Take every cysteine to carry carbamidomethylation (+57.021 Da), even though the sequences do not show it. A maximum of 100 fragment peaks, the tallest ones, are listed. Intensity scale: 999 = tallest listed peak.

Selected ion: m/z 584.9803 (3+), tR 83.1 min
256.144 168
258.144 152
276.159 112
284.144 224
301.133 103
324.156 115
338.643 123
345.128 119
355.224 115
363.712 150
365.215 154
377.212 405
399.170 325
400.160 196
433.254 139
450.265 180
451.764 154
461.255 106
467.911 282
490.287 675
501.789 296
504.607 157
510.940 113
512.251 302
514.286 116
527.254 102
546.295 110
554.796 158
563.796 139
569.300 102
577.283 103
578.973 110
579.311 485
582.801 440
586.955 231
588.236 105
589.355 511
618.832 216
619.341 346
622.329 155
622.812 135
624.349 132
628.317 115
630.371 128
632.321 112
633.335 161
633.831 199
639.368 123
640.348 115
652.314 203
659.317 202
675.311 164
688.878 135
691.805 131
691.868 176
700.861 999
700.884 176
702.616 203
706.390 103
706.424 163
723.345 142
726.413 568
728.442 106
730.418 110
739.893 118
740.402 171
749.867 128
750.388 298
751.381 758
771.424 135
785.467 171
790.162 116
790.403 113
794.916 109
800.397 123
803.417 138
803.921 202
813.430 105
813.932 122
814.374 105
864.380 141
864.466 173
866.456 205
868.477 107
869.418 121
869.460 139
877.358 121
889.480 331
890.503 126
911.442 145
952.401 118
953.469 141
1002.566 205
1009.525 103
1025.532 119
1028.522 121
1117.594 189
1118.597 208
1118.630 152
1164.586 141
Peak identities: 276.159 y2 +EK, 490.287 y4 +LT, 589.355 y5 +V, 726.413 y6 +H, 363.712 y6 2+, 889.480 y7 +Y, 1002.566 y8 +L, 501.789 y8 2+, 1117.594 y9 +D, 700.861 y11 2+ +PW, 450.265 b4, 751.381 b6 +WD, 864.466 b7 +L, 1164.586 b9 +YH, 582.801 b9 2+, 632.321 b10 2+ +V, 688.878 b11 2+ +L, 803.921 b13 2+ +TE, 258.144 y2-H2O, 691.868 y11-H2O 2+, 1009.525 b8-H2O, 794.916 b13-H2O 2+, 578.973 prec-H2O 3+, 579.311 prec-NH3 3+, 399.170 PWD internal, 512.251 PWDL internal, 1118.597 y9 isotope
Top candidate: [-17.0265]-QLKPWDLYHVLTEK, 0.99
Theoretical neutral mass: 1751.9247 Da
Mass error: -3.2 ppm
Share of listed intensity explained: 43%
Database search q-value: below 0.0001
Observed mass: 1751.919 Da
Order not fixed by the main ion series: Q1-K3

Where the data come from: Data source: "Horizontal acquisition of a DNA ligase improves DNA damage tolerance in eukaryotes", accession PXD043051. The specimen is from Adineta vaga. Sample conditions: material: whole animal soluble protein extract. Enzymatic digestion was performed using trypsin. Instrument used: timsTOF Pro.